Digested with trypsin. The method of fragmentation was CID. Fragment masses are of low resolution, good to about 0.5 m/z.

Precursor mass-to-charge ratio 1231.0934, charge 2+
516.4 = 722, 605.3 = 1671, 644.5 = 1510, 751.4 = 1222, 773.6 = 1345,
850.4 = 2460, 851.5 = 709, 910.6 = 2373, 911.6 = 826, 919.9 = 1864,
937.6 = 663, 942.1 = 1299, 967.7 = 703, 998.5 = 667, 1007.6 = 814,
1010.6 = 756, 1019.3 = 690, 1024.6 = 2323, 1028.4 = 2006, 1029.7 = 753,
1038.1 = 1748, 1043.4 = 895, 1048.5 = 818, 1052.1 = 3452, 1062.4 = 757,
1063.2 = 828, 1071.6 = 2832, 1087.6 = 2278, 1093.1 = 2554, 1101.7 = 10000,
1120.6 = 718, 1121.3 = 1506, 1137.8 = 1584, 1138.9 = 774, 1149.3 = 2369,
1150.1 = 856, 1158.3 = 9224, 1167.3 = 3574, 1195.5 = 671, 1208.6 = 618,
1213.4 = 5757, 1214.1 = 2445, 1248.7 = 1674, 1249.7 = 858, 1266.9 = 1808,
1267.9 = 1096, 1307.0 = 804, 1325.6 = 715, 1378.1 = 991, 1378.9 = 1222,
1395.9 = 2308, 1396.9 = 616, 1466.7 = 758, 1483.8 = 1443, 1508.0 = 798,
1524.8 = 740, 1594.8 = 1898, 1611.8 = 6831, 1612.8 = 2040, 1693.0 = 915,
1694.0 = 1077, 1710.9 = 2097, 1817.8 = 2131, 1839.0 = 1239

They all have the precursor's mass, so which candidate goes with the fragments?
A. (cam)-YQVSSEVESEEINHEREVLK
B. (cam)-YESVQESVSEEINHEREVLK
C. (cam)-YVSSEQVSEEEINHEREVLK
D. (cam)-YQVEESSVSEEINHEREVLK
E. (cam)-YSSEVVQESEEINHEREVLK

C, sequence (cam)-YVSSEQVSEEEINHEREVLK. Series b and y, matched ions: 18 for A, 13 for B, 23 for C, 14 for D and 17 for E.

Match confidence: 85%
Identified fragments:
mz,ion
605.3,b5-H2O
644.5,y5
751.4,b6
773.6,y6
850.4,b7
851.5,b7 isotope
910.6,y7
911.6,y7 isotope
919.9,y15++
937.6,b8
1007.6,y8-NH3
1024.6,y8
1028.4,y17++
1048.5,b9-H2O
1052.1,b17++
1071.6,y18++
1101.7,b18++
1120.6,y9-NH3
1121.3,y19++
1137.8,y9
1138.9,y9 isotope
1158.3,b19++
1195.5,b10
1248.7,y10-H2O
1395.9,y11
1396.9,y11 isotope
1524.8,y12
1594.8,y13-NH3
1611.8,y13
1612.8,y13 isotope
1693.0,y14-H2O
1694.0,y14-NH3
1710.9,y14
1817.8,b15
1839.0,y15